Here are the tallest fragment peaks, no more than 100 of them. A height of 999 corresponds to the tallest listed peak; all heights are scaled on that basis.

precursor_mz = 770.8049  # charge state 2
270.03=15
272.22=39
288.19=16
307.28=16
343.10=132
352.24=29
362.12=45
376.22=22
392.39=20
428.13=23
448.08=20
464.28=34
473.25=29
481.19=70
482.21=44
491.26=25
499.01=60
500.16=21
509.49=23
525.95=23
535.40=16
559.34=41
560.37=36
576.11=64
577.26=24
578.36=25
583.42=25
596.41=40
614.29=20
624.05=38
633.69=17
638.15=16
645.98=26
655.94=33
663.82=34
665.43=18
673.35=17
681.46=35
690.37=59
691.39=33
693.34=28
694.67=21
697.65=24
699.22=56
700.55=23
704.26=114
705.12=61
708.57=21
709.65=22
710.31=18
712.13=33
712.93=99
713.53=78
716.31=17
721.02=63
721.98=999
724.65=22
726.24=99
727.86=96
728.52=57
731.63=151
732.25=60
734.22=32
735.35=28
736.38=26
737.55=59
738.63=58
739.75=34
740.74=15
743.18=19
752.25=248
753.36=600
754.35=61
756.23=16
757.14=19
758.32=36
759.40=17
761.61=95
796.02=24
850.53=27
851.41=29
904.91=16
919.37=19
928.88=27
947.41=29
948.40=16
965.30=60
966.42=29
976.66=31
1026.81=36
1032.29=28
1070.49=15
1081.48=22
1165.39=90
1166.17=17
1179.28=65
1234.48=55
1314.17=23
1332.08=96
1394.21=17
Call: AHS[Phospho]AENC[Carbamidomethyl]SLESQK
Probability: 99%
Precursor error: -4.7 ppm; Protein: FYVE, RhoGEF and PH domain-containing protein 6 (Fgd6, Q69ZL1); Protein positions: 668-680; Species: Mus musculus; Order not fixed by the main ion series: A1-S3, A4-E5, N6-L9, S11-K13
Labelled peaks: 362.12 [y3]; 491.26 [y4]; 576.11 [b5]; 577.26 [b5 isotope]; 721.98 [precursor-H3PO4^2]; 726.24 [y12-H2O^2]; 752.25 [b7-H3PO4]; 761.61 [precursor-H2O^2]; 947.41 [y8-H2O]; 948.40 [y8-H2O isotope]; 965.30 [y8]; 966.42 [y8 isotope]; 1032.29 [b9-H2O]; 1165.39 [y10]; 1179.28 [b10]; 1234.48 [y11-H3PO4]

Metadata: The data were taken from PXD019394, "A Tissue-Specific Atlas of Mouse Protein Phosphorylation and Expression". The sample originates from Mus musculus. The sample: run type: fraction series; material: testis; extract: phosphopeptides, SCX-IMAC enrichment; fraction: 10. Protein cleavage by trypsin. MS instrument: LTQ Orbitrap | fragmentation: CID. The fragment scans are low resolution (about ±0.5 m/z).